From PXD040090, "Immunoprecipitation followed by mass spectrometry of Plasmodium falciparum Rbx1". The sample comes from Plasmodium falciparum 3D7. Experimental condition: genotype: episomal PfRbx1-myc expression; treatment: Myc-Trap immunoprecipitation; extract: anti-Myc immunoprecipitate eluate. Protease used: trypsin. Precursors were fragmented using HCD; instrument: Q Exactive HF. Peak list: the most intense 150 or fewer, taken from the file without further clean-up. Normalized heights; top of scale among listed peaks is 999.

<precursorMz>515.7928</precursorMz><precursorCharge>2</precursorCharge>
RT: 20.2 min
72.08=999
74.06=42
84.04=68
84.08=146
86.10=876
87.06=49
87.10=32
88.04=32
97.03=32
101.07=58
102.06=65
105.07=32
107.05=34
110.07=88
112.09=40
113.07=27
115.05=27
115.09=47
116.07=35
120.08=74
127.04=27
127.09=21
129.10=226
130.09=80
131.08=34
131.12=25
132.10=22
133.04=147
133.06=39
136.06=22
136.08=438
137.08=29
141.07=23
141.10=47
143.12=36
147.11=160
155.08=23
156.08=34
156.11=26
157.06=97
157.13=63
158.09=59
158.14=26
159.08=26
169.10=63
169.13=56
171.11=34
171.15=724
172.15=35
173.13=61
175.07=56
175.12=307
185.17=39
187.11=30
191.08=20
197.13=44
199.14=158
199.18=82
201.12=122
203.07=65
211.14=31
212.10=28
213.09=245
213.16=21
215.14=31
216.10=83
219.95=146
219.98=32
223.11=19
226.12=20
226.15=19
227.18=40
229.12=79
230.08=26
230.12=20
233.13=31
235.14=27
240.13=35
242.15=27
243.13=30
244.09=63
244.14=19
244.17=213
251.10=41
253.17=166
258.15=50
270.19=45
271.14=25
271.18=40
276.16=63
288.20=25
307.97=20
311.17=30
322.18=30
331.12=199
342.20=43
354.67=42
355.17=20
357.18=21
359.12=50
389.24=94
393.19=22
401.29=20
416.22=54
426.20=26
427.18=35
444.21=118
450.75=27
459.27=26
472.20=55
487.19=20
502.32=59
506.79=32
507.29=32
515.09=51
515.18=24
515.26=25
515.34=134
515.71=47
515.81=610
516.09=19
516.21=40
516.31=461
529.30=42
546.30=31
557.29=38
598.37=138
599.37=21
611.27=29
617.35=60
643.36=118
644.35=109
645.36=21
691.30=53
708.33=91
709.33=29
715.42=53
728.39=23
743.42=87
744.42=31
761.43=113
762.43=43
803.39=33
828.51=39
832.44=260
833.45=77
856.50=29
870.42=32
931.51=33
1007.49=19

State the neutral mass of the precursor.
Evaluating 2 × (m/z − 1.00728) gives 1029.571 Da.

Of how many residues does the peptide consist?
9 residues in total.

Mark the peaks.
* 147.11 = y1 +K
* 276.16 = y2 +E
* 389.24 = y3 +L
* 502.32 = y4 +L
* 617.35 = y5 +D
* 832.44 = y7 +SQ
* 931.51 = y8 +V
* 199.14 = b2 +VV
* 129.10 = y1-H2O
* 130.09 = y1-NH3
* 258.15 = y2-H2O
* 171.15 = a2
* 506.79 = parent-H2O^2+
* 331.12 = internal-SQD
* 342.20 = internal-DLL
* 357.18 = internal-QDL
* 444.21 = internal-SQDL
* 72.08 = imm. V
* 84.04 = imm. E-H2O
* 84.08 = imm. K-NH3
* 86.10 = imm. L/I
* 88.04 = imm. D
* 101.07 = imm. Q
* 102.06 = imm. E
* 87.10 = imm. L/I 13C
* 172.15 = a2 13C
* 507.29 = parent-H2O^2+ 13C
* 833.45 = y7 13C

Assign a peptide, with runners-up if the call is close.
VVSQDLLEK - 99%

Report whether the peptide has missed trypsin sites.
None.